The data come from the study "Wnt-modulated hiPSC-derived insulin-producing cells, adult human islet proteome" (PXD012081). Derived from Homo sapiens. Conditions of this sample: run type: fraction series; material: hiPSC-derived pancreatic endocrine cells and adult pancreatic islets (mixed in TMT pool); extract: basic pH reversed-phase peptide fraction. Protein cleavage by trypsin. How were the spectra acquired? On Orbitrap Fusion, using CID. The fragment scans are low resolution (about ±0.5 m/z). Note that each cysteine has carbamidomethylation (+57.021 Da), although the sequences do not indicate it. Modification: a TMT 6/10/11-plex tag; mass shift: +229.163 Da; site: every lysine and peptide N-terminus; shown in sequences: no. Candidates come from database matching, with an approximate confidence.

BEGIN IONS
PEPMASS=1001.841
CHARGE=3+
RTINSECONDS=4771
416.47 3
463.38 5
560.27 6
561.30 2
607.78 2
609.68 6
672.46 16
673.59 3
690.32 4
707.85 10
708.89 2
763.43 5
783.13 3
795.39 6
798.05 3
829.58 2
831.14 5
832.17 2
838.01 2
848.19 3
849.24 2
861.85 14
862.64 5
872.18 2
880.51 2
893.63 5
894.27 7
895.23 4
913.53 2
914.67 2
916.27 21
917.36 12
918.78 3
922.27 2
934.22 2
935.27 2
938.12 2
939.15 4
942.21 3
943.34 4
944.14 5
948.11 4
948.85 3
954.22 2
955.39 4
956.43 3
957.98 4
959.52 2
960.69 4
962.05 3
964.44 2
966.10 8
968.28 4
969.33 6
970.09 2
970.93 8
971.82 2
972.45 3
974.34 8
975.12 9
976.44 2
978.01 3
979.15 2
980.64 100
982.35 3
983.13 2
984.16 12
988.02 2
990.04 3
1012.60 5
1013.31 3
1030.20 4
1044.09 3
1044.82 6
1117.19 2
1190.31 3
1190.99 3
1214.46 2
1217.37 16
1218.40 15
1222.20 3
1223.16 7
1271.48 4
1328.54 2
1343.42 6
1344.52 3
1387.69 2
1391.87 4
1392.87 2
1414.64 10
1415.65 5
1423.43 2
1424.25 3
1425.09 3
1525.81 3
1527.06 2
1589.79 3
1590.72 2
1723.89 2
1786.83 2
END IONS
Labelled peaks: 690.32: y4, 916.27: y6, 1217.37: y9, 795.39: y12 2+, 972.45: y16 2+, 1214.46: b11, 1343.42: b12, 672.46: b12 2+, 1414.64: b13, 707.85: b13 2+, 942.21: b17 2+, 970.93: b18 2+, 1328.54: y10-NH3, 955.39: b8-H2O, 917.36: y6 isotope, 956.43: b8-H2O isotope, 1218.40: y9 isotope, 1344.52: b12 isotope, 1415.65: b13 isotope
Possible sequences:
- GASDRDAASGPEAPM(+15.99)QPGFPENLSK | fairly confident, 90%
Chemical formula: C122[13C]8H205N33[15N]2O44S
Calculated mass: 3002.4809 Da
Explained intensity: 28%
Bonds covered: 9 of 24
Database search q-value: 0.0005
Protein: 2-aminoethanethiol dioxygenase (ADO, Q96SZ5)
Position in protein: 29-53
Species: Homo sapiens
Measured neutral mass: 3002.501 Da